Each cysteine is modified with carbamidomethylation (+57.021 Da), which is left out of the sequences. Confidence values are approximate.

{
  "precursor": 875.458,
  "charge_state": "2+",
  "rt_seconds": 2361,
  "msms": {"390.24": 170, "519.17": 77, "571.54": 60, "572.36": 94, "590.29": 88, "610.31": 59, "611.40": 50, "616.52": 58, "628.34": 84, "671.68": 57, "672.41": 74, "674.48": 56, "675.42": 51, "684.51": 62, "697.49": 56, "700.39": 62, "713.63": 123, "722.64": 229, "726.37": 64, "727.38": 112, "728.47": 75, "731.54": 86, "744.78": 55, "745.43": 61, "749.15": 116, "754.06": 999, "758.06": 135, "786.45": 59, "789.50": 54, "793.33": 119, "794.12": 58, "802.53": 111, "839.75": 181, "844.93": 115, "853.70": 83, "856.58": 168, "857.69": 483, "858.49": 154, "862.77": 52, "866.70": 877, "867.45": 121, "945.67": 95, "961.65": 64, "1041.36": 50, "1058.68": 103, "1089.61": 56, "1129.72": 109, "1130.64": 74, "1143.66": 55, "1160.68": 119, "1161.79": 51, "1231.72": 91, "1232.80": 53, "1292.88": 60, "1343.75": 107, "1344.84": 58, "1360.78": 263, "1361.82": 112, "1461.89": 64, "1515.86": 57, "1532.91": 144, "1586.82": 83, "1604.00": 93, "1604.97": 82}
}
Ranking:
- QDITYALRQAAETAAK | 99%
Elemental formula: C75H124N22O26
Calculated monoisotopic mass: 1748.9057 Da
Explained intensity: 58%
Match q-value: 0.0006
Protein: Fructosamine kinase FrlD (frlD, O32153)
Organism: Bacillus subtilis
Observed mass: 1748.901 Da
Explained peaks: 390.24: y4; 572.36: y6-H2O; 590.29: y6; 616.52: b11++; 674.48: b6-H2O; 697.49: y13++; 731.54: b13++; 754.06: y14++; 789.50: y8; 802.53: b15++ or y15-H2O++; 866.70: precursor-H2O++; 945.67: y9; 961.65: b8; 1058.68: y10; 1089.61: b9; 1129.72: y11; 1130.64: y11 13C; 1143.66: b10-NH3; 1160.68: b10; 1161.79: b10 13C; 1231.72: b11; 1232.80: b11 13C; 1292.88: y12; 1343.75: b12-NH3; 1344.84: b12-NH3 13C; 1360.78: b12; 1361.82: b12 13C; 1461.89: b13; 1515.86: b14-NH3; 1532.91: b14; 1586.82: b15-NH3; 1604.00: b15 or y15-H2O

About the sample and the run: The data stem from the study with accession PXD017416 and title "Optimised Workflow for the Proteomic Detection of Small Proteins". Sample: Bacillus subtilis subsp. subtilis str. 168. Sample conditions: strain: 168 trp+; material: cells (intracellular proteins); extract: Lys-C digest; method: LTQ Orbitrap Elite, CID. These are CID spectra. Fragments were measured at unit resolution, so match them within 0.5 m/z.